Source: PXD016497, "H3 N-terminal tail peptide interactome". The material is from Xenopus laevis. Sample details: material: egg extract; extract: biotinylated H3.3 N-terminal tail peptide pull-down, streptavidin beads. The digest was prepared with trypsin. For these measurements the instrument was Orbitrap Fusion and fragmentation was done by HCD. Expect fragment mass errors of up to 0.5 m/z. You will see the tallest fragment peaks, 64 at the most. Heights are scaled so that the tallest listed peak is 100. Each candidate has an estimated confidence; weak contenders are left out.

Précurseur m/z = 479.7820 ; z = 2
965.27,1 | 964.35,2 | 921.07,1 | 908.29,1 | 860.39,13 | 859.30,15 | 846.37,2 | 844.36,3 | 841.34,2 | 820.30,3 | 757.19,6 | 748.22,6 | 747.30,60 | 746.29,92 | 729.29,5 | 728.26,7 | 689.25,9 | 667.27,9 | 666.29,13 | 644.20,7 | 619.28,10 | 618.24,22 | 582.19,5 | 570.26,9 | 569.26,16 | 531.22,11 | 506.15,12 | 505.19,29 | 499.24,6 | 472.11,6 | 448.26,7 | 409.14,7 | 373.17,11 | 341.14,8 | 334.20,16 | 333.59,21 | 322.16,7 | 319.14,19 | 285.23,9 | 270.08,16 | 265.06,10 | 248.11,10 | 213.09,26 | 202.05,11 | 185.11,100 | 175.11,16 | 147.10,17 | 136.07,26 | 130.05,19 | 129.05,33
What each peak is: 147.10 -> y1+ +K | 248.11 -> y2+ +T | 319.14 -> y3+ +A | 448.26 -> y4+ +E | 505.19 -> y5+ +G | 618.24 -> y6+ +I | 689.25 -> y7+ +A | 746.29 -> y8+ +G | 859.30 -> y9+ +L | 213.09 -> b2+ +VL | 270.08 -> b3+ +G | 341.14 -> b4+ +A | 129.05 -> y1-H2O+ | 728.26 -> y8-H2O+ | 841.34 -> y9-H2O+ | 185.11 -> a2+ | 506.15 -> y5+ 13C | 619.28 -> y6+ 13C
Likeliest peptide: VLGAIGEATK (very strong, 99%)
Modified residues: none
Formula: C42H75N11O14
Monoisotopic mass: 957.5495 Da
Precursor error: -0.1 ppm
Backbone bonds with an ion: 9 of 9